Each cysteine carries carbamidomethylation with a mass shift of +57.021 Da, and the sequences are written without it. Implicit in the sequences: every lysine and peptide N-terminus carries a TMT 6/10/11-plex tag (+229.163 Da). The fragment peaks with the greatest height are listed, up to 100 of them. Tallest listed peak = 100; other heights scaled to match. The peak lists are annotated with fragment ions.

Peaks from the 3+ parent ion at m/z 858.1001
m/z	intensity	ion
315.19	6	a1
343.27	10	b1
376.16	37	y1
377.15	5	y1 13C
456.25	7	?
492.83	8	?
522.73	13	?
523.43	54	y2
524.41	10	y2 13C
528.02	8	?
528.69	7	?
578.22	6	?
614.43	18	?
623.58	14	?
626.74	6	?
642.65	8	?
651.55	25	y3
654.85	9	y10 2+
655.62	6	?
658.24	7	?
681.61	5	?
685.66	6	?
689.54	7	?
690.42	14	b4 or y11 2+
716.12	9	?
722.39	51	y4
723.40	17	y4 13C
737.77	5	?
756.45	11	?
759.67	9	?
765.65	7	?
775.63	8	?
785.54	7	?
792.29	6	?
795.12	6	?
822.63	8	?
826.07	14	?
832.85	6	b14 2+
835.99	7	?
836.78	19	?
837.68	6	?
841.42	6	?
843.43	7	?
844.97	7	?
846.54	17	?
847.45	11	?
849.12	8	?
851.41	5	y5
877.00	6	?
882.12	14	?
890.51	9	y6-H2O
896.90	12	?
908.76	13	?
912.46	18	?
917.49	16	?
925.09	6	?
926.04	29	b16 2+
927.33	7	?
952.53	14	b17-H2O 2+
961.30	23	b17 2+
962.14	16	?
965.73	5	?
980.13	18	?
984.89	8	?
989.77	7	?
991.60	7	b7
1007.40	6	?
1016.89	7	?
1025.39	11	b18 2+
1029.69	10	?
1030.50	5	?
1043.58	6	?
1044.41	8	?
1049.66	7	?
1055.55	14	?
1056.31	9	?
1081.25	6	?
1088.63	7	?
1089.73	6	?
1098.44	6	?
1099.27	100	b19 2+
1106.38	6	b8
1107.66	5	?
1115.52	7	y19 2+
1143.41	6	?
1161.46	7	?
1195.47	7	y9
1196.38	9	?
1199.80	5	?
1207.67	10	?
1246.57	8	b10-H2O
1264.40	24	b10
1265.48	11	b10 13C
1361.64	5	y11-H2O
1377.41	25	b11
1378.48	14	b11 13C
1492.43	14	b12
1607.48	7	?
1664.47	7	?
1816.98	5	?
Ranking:
#1 ISFLGDEDSALDN(+0.98)GGEAQFK	good, 95%
Calculated mass: 2571.2746 Da
Mass error: +1.5 ppm
Share of listed intensity explained: 48%
Cleavages seen: 12 of 19
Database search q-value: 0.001
Source protein: Myotubularin-related protein 12 (Mtmr12, Q80TA6)
Organism: Mus musculus
Residues the ladder does not order: S2-E7, S9-A10, N13-G14

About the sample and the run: The study's record names Homo sapiens and Mus musculus. The sample: material: hippocampus; tmt channels: Ubqln2 knockout and wild type littermates mixed; method: TMT10-plex SPS-MS3, Orbitrap Fusion; fraction: 2. Enzyme used for proteolysis: trypsin. The peptide ions were fragmented by CID. Fragment m/z values are accurate only to about 0.5.